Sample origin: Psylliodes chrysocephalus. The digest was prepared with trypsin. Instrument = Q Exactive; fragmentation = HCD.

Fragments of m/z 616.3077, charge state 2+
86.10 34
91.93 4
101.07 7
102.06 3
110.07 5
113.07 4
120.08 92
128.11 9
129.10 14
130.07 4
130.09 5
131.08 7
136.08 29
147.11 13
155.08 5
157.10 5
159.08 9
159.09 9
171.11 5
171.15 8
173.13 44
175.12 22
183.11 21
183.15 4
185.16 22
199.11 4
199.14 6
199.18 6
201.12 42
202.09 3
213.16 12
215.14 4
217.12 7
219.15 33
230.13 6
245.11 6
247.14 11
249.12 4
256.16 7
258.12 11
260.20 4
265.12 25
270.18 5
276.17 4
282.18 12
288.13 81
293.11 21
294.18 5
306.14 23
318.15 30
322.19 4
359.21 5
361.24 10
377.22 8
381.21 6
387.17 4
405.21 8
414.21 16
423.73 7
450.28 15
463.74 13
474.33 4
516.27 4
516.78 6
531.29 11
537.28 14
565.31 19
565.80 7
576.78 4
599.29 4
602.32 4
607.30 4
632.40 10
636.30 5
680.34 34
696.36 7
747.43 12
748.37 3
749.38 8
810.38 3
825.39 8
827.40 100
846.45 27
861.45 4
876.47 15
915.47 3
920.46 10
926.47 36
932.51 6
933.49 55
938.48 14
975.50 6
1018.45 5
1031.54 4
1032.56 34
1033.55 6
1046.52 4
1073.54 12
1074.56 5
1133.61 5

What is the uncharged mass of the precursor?
Multiplying (m/z − 1.00728) by 2 gives a neutral mass of 1230.601 Da.

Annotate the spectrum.
immonium F: 120.08
a2: 131.08
b2: 159.08
y1: 175.12
b3-H2O: 288.13
b3: 306.14
a4: 377.22
b4: 405.21
y6 2+: 414.21
y3: 450.28
y7 2+: 463.74
y8 2+: 537.28
y4: 565.31
precursor-H2O 2+: 607.30
y5: 680.34
y6-NH3: 810.38
y6: 827.40
y7: 926.47
y8: 1073.54

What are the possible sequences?
GTFVFDDFKR
Match confidence: near certain
Likely also present: WAEPFAPSATR [z=2] - b2 258.12, y2 276.17, b3 387.17, y5 531.29, y6 602.32, y8 846.45, y10 1046.52